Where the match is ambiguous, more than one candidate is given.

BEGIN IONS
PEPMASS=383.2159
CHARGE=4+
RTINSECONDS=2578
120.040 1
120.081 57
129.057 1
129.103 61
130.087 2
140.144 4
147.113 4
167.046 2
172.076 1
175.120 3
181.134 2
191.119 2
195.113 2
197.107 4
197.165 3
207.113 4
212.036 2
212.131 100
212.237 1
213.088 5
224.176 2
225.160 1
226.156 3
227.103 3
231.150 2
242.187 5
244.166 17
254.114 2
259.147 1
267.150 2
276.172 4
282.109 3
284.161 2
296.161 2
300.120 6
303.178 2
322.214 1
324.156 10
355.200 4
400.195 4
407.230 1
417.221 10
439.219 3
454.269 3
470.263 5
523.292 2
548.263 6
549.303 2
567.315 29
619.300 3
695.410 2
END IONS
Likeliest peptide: KLPDSFFKPPEPK
Conf.: 99%
Modified residues: none
Share of listed intensity explained: 54%
Bonds covered: 7 of 12
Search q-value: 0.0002
Species: Homo sapiens
Observed mass: 1528.834 Da
Residues whose order the peaks leave open: K1-L2, P3-D4, S5-F7, P10-E11
Identified fragments: 120.081: immonium F | 129.103: y1-H2O | 130.087: y1-NH3 | 147.113: y1 | 224.176: b2-H2O | 225.160: b2-NH3 | 226.156: y2-H2O | 242.187: b2 | 244.166: y2 | 282.109: internal PDS-H2O | 284.161: y5 2+ | 300.120: internal PDS | 322.214: b3-NH3 | 324.156: internal PPE | 355.200: y3-H2O | 454.269: b4 | 470.263: y4 | 523.292: b5-H2O | 549.303: y5-H2O | 567.315: y5 | 695.410: y6

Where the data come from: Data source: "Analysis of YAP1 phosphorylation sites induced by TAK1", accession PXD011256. The sample was obtained from Homo sapiens. Recorded for this sample: strain: HEK293T; material: cells; genotype: Flag-YAP with HA-TAK1 kinase-dead overexpression; extract: anti-Flag immunoprecipitate (YAP). Digestion protease: trypsin. Mass spectrometer LTQ Orbitrap Elite, fragmentation HCD.